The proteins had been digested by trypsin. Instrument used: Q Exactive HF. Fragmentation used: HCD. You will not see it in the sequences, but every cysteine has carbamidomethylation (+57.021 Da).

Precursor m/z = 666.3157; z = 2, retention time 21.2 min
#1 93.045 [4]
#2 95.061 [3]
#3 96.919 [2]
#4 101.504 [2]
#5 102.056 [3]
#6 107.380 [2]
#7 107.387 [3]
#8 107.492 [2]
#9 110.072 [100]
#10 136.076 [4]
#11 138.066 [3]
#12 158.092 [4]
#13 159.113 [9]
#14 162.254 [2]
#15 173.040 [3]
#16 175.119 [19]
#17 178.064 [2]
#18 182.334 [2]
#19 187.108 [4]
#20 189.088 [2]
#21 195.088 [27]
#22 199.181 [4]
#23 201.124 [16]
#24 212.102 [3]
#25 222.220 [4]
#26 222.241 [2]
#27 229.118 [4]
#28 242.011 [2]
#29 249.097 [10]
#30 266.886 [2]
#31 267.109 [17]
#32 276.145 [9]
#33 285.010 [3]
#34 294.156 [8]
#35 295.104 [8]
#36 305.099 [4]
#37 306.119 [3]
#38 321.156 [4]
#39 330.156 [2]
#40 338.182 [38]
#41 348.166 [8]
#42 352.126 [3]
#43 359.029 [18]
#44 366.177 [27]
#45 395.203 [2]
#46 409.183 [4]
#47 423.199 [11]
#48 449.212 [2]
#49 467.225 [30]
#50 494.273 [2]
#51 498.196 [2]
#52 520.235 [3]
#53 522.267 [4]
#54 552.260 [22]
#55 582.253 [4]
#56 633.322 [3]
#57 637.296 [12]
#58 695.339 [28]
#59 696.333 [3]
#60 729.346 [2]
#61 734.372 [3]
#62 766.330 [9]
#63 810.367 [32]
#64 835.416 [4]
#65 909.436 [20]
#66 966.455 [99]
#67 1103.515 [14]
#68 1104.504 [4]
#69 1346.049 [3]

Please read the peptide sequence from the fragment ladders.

Precursor m/z = 666.3157, charge = 2+, neutral mass = 1330.617 Da.

y ions in order from the C-terminus, measured from water plus a proton (19.018):
y1 175.119: +156.101 = R
y2 338.182: +163.063 = Y
y3 467.225: +129.043 = E
y4 582.253: +115.028 = D
y5 695.339: +113.086 = L/I
y6 810.367: +115.028 = D
y7 909.436: +99.069 = V
y8 966.455: +57.019 = G
y9 1103.515: +137.060 = H
Spacing between the final y ion and MH+: 228.11 = a gap consistent with D + L/I, or E + V, or M + P

Start at 1.007 (a proton) and follow the b series from the N-terminus:
b2 229.118: +228.111 = a gap consistent with D + L/I, or E + V, or M + P
b3 366.177: +137.059 = H
b4 423.199: +57.022 = G
b5 522.267: +99.068 = V
b6 637.296: +115.029 = D

Combined: [gap 228.111]HGVDLDEYR. These steps give only the mass of each gap. L stands for leucine or isoleucine, which have the same mass.

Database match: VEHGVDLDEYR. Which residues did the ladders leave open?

Gap 228.111 -> VE (228.111)
Calculated mass 1330.615 Da; observed 1330.617 Da.

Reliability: near certain
Annotated peaks:
110.072 → imm H
966.455 → y8
338.182 → y2
810.367 → y6
467.225 → y3
695.339 → y5
195.088 → HG internal
366.177 → b3
552.260 → y9++
909.436 → y7
175.119 → y1
267.109 → EH internal
201.124 → a2
1103.515 → y9
637.296 → b6
423.199 → b4
249.097 → EH-H2O internal
294.156 → HGV internal
136.076 → imm Y
321.156 → y2-NH3
522.267 → b5
229.118 → b2
409.183 → HGVD internal
158.092 → y1-NH3
582.253 → y4
102.056 → imm E
494.273 → a5
449.212 → y3-H2O
395.203 → a4